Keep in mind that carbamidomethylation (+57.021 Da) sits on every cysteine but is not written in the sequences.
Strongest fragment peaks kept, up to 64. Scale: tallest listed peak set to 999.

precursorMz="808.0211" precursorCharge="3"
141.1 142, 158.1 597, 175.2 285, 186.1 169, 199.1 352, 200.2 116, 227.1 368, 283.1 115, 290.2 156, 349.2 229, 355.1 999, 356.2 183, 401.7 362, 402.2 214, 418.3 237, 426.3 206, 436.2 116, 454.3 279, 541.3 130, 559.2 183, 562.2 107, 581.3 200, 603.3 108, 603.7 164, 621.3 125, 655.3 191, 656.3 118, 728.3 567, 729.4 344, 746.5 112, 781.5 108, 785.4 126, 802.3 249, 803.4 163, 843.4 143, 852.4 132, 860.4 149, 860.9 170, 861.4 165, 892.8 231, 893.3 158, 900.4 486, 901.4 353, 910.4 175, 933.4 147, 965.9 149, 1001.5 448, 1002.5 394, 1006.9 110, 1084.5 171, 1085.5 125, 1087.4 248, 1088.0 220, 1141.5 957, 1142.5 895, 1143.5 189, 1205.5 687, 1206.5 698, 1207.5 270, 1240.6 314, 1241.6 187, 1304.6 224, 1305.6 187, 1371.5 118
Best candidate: NAPEQVSNM(ox)MVGM(ox)TGDFYKDR, probability 0.50 / NAPEQVSNMM(ox)VGM(ox)TGDFYKDR, probability 0.50
The site of the modification is ambiguous.
Protein: Nitroreductase (Tery_2657, Q111H3)
Species: Trichodesmium erythraeum
Peaks accounted for (first sequence):
175.2	y1 +R
290.2	y2 +D
418.3	y3 +K
581.3	y4 +Y
728.3	y5 +F
843.4	y6 +D
900.4	y7 +G
1001.5	y8 +T
1205.5	y10 +GM(ox)
603.7	y10^2
1304.6	y11 +V
892.8	y15^2
746.5	y19^3
186.1	b2 +NA
283.1	b3 +P
621.3	b6-H2O
781.5	b15-H2O^2
158.1	a2
802.3	precursor-H2O^3
729.4	y5+i
901.4	y7+i
1305.6	y11+i

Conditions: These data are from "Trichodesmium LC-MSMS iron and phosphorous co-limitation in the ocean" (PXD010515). Sample: Trichodesmium erythraeum IMS101. Sample details: strain: IMS101. Proteins were subjected to digestion with trypsin. Spectra were acquired on Orbitrap Fusion. Low-resolution MS/MS; allow 0.5 m/z on fragment masses.